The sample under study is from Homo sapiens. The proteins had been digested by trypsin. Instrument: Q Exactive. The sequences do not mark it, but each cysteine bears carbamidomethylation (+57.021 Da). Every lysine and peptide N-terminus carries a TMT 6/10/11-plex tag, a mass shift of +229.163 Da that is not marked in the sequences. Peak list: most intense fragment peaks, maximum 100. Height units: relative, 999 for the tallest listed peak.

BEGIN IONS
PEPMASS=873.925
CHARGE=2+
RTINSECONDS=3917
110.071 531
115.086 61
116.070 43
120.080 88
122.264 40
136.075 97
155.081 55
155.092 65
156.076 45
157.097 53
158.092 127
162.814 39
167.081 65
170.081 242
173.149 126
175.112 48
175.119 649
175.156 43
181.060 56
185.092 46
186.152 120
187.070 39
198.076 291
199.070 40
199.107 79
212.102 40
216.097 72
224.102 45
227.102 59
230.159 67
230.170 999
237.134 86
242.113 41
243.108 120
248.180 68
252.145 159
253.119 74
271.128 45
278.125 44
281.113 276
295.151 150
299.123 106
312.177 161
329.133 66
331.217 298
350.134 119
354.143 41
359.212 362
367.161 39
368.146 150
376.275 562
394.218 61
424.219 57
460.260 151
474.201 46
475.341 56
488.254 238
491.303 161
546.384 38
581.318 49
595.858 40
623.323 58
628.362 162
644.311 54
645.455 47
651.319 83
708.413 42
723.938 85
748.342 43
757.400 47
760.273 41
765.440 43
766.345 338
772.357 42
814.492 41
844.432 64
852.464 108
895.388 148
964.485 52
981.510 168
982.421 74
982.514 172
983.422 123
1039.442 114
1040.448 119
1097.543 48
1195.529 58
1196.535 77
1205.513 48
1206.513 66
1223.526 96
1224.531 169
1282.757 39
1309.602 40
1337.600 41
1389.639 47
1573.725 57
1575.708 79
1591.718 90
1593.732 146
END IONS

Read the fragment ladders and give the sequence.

The 2+ precursor ion, m/z 873.925, has neutral mass 1745.835 Da.

y ions read from the C-terminal end; the starting point is water plus a proton (19.018):
y1 175.119: +156.101 = R
y2 312.177: +137.058 = H
y 708.413: +396.236 = a gap of unknown composition
y 765.440: +57.027 = G
y 852.464: +87.024 = S
y 981.510: +129.046 = E
Spacing between the final y ion and MH+: 765.33 = a gap of unknown composition

b ions read from the N-terminal end; the starting point is a proton (1.007):
b1 359.212: +358.205 = maybe E, after taking off the terminal +229.16
b2 488.254: +129.042 = E
b3 651.319: +163.065 = Y
b4 766.345: +115.026 = D
b5 895.388: +129.043 = E
b6 982.421: +87.033 = S
b7 1039.442: +57.021 = G
b9 1223.526: +184.084 = a gap that could be P + S

Joining the ladders at b 1223.526 and y 312.177: 212.15 = a gap that could be L/I + V

The steps fix (358.205 Da)EYDESG(184.084 Da)(212.15 Da)HR, where a mass stands for residues that they leave open.

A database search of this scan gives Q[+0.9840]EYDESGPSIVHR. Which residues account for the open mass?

- [+229.1629]-Q[+0.9840]: calculated 358.206, observed 358.205
- PS: calculated 184.085, observed 184.084
- IV: calculated 212.152, observed 212.15
The peptide's calculated mass is 1745.842 Da.

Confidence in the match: 0.99
Fragment matches:
230.170: whole tag
175.119: y1
110.071: imm H
359.212: b1
766.345: b4
331.217: a1
488.254: b2
982.514: y9 13C
981.510: y9
312.177: y2
460.260: a2
295.151: y2-NH3
895.388: b5
158.092: y1-NH3
1040.448: b7 13C
1039.442: b7
852.464: y8
136.075: imm Y
1223.526: b9
651.319: b3
1196.535: a9 13C
982.421: b6
1206.513: b9-H2O 13C
394.218: y3-NH3
623.323: a3
1195.529: a9
964.485: y9-NH3
1205.513: b9-H2O
224.102: int(SGP-H2O)
765.440: y7
708.413: y6
242.113: int(SGP)